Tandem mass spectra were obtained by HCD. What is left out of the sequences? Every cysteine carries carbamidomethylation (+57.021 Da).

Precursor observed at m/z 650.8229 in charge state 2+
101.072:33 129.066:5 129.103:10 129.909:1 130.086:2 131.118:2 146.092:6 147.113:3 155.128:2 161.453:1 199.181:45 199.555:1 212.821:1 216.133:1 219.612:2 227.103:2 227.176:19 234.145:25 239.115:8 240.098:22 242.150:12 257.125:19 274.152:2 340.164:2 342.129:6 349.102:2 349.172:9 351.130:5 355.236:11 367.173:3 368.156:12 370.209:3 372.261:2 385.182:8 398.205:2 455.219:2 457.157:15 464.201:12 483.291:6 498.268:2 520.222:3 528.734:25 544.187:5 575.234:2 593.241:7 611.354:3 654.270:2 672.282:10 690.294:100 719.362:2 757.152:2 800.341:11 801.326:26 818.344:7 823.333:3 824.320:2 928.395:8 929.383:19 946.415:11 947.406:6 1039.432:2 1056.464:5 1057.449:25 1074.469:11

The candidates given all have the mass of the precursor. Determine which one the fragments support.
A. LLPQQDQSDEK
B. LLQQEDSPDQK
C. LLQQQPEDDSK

C - LLQQQPEDDSK. Matches among the b and y ions: 3 for A, 7 for B and 13 for C.

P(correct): 0.99
Peak labels: 147.113 y1, 234.145 y2, 349.172 y3, 464.201 y4, 593.241 y5, 690.294 y6, 818.344 y7, 946.415 y8, 1074.469 y9, 227.176 b2, 355.236 b3, 483.291 b4, 611.354 b5, 129.103 y1-H2O, 130.086 y1-NH3, 216.133 y2-H2O, 575.234 y5-H2O, 672.282 y6-H2O, 800.341 y7-H2O, 801.326 y7-NH3, 928.395 y8-H2O, 929.383 y8-NH3, 1056.464 y9-H2O, 1057.449 y9-NH3, 528.734 y9-H2O 2+, 199.181 a2, 227.103 int(PE), 242.150 int(LQ), 257.125 int(QQ), 342.129 int(PED), 370.209 int(LQQ), 385.182 int(QQQ), 457.157 int(PEDD), 498.268 int(LQQQ), 544.187 int(PEDDS), 101.072 Q immonium